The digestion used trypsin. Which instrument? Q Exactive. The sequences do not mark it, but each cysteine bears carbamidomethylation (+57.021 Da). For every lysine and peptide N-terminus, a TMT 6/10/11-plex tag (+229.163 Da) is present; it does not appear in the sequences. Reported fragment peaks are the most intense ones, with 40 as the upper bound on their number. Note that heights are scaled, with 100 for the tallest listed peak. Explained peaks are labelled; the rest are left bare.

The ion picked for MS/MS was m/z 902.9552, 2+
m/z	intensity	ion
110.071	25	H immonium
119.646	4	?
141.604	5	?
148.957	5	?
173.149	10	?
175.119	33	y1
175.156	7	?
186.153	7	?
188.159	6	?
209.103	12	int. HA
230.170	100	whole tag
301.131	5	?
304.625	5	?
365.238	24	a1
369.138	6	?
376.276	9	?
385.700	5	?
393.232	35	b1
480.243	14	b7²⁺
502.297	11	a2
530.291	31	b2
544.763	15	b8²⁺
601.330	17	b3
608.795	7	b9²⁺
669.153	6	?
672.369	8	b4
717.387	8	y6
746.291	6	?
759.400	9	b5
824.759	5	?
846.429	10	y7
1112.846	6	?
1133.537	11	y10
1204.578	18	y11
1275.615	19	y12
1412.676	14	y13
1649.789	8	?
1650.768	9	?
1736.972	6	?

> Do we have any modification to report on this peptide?
Negative.

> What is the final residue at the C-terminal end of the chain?
Arginine, written R.

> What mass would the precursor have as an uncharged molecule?
It comes to 1803.896 Da, via (m/z − 1.00728) × 2.

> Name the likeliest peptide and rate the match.
YHAASAEEQATIER (confidence 99%)